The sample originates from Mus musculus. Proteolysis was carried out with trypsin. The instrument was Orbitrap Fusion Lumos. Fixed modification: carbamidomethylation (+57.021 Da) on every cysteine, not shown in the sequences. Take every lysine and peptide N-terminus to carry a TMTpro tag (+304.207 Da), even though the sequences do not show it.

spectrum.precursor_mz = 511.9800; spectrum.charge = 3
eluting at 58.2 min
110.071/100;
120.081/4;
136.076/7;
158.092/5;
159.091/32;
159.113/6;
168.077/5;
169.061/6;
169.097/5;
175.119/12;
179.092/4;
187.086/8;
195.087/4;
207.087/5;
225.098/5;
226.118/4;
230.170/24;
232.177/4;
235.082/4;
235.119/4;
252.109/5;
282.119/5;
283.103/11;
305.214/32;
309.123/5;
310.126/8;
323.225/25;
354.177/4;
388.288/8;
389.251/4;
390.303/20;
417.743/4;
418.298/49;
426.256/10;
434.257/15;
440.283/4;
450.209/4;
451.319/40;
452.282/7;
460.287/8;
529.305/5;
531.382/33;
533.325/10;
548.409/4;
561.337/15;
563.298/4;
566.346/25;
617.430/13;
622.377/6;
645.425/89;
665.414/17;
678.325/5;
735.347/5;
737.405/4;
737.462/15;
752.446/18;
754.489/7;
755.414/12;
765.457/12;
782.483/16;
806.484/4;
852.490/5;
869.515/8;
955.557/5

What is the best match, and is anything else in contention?
ILNHSVDK
How sure: 99%
Other contenders: -

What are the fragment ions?
imm H 110.071, HS-H2O internal 207.087, HS internal 225.098, NH internal 252.109, cleaved tag 305.214, a1 390.303, b1 418.298, b5-H2O++ 426.256, y1 451.319, b2 531.382, y2 566.346, a3 617.430, b3 645.425, y3 665.414, y4 752.446, a4 754.489, b4-NH3 765.457, b4 782.483, b5-NH3 852.490, b5 869.515

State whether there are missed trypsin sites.
Zero.